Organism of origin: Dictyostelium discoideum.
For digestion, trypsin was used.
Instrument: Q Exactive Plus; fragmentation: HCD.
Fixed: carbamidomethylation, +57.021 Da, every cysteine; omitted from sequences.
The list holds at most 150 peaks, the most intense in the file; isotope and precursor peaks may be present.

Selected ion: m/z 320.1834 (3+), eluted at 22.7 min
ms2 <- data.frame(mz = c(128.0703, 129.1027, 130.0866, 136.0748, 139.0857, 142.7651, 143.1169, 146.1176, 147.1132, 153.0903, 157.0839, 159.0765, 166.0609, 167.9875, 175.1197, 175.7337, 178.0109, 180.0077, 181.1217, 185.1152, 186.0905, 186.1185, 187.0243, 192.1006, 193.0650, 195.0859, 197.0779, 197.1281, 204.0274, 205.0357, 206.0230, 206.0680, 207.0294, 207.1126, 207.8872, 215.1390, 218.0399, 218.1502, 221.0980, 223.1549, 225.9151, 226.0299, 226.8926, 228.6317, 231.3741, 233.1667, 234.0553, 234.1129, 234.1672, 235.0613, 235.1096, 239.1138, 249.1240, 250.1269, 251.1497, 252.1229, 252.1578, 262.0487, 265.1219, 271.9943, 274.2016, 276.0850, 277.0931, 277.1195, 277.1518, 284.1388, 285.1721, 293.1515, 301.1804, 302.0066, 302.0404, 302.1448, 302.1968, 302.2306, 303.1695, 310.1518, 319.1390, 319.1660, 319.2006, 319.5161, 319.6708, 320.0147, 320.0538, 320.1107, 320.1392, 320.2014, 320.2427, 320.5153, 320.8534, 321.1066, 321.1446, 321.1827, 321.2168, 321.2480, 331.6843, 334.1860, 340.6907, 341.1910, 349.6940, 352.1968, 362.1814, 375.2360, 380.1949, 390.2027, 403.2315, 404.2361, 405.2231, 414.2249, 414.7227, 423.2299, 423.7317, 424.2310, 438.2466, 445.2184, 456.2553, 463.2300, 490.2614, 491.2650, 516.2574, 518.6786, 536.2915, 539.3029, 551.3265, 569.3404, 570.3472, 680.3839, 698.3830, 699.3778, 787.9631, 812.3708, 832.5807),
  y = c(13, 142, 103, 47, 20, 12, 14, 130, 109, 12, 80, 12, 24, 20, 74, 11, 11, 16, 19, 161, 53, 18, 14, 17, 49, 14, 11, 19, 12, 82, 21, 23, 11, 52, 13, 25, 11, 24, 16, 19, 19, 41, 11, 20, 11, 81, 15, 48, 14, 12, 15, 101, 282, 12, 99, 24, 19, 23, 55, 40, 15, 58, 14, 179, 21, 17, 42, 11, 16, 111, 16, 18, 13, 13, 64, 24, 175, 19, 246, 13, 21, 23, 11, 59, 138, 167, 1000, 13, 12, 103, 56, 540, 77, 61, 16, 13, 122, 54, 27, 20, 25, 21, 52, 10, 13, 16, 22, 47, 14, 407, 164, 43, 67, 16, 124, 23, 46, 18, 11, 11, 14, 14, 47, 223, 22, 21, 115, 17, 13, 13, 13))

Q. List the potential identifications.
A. IFEIHTAK (high)

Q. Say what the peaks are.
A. 423.2299: y7++, 569.3404: y5, 423.7317: y7++ isotope, 129.1027: y1-H2O, 456.2553: y4, 340.6907: y6-H2O++, 698.3830: y6, 147.1132: y1, 130.0866: y1-NH3, 233.1667: a2, 438.2466: y4-H2O, 341.1910: y6-H2O++ isotope, 380.1949: internal EIH, 551.3265: y5-H2O, 414.2249: y7-H2O++, 424.2310: y7++ 2nd isotope, 285.1721: y5++, 349.6940: y6++, 362.1814: internal EIH-H2O, 218.1502: y2, 310.1518: internal HTA, 570.3472: y5 isotope, 352.1968: internal IHT, 228.6317: y4++, 234.1672: a2 isotope, 414.7227: y7-H2O++ isotope, 334.1860: internal IHT-H2O, 390.2027: b3